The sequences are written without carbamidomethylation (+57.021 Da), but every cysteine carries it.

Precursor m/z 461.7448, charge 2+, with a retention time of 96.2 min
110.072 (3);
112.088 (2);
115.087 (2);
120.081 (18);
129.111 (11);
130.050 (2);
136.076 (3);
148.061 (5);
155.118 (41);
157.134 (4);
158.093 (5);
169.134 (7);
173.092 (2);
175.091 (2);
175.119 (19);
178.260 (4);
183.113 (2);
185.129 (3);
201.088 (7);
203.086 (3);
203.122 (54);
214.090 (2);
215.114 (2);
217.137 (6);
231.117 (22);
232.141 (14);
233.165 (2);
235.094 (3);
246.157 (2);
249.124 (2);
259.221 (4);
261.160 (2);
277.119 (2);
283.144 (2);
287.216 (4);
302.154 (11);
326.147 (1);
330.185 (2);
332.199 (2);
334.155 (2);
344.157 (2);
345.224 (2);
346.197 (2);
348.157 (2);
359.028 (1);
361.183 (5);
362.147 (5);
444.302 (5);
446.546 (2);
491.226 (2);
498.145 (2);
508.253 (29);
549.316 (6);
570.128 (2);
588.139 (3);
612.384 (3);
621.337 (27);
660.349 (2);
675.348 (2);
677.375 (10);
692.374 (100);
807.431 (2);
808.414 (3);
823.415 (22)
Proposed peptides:
* VMALFEGR (confidence 99%)
Modifications: none | Mass error: +0.9 ppm | Intensity explained: 68% | Bonds covered: 7 of 7 | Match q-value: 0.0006 | From protein: ADP/GDP-polyphosphate phosphotransferase (RHE_CH00507, Q2KCW0) | Location: 78-85 | Organism: Rhizobium etli | Neutral mass: 921.475 Da | Order taken from the database: none
Matched peaks: imm(R-NH3) 112.088 | imm(F) 120.081 | int. AL-CO 157.134 | y1-NH3+ 158.093 | int. MA-CO 175.091 | y1+ 175.119 | int. AL 185.129 | int. MA 203.086 | a2+ 203.122 | y2-NH3+ 215.114 | b2+ 231.117 | y2+ 232.141 | int. LF-CO 233.165 | int. FE-CO 249.124 | int. LF 261.160 | int. FE 277.119 | b3+ 302.154 | int. ALF 332.199 | y3-NH3+ 344.157 | y3+ 361.183 | y4-NH3+ 491.226 | y4+ 508.253 | y5+ 621.337 | y6-NH3+ 675.348 | y6+ 692.374 | y7+ 823.415
Looks chimeric with: LMQGFGLR, 2+, precursor 461.25. Ions: y3+ 345.224 | y5+ 549.316 | y6+ 677.375 | y7+ 808.414

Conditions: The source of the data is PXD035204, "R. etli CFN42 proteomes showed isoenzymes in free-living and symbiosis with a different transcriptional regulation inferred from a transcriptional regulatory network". Organism(s): Rhizobium etli CFN 42. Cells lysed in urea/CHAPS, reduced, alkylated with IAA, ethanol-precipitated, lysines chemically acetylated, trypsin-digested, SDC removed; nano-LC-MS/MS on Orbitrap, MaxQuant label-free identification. Recorded for this sample: strain: CFN42; material: free-living cells; setting: free-living culture; time: 6 h growth; medium: minimal medium with ammonium chloride and succinate. Peptides were produced with trypsin as the protease. Note that the data were acquired on LTQ with HCD fragmentation.